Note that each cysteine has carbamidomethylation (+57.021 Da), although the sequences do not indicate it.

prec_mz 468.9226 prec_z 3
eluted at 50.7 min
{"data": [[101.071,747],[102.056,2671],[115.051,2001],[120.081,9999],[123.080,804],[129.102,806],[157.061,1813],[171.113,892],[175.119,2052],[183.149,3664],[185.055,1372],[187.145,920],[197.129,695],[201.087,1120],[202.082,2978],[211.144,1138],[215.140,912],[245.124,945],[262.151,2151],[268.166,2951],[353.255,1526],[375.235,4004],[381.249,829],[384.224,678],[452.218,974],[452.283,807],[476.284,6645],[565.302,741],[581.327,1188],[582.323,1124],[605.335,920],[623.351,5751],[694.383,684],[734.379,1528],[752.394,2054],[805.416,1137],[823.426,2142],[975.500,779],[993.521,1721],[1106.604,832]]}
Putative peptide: SNPLGLAEFTLSR, 0.99
Elemental formula: C62H101N17O20; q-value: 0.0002; From protein: Aconitase domain protein (ANACAC_01202, B0MCB1); Location: 573-585; Observed mass: 1403.746 Da
Matched peaks: immonium E 102.056; immonium F 120.081; internal LG 171.113; y1+ 175.119; internal PL-CO 183.149; b2-NH3+ 185.055; internal TL-CO 187.145; internal TL-H2O 197.129; internal AE 201.087; b2+ 202.082; internal PL 211.144; internal TL 215.140; y2-NH3+ 245.124; y2+ 262.151; internal PLG 268.166; y3+ 375.235; internal PLGL 381.249; b5-NH3+ 452.218; y4+ 476.284; b6-NH3+ 565.302; internal PLGLAE 581.327; b6+ 582.323; y5-H2O+ 605.335; y5+ 623.351; y6-H2O+ 734.379; y6+ 752.394; y7-H2O+ 805.416; y7+ 823.426

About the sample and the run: Species in the dataset: Anaerostipes caccae and Pseudoramibacter alactolyticus. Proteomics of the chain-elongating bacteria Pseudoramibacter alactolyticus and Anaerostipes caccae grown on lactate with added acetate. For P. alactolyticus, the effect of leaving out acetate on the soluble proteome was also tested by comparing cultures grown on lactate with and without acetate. The sample was digested using trypsin. Tandem mass spectra were obtained on Q Exactive by means of HCD fragmentation.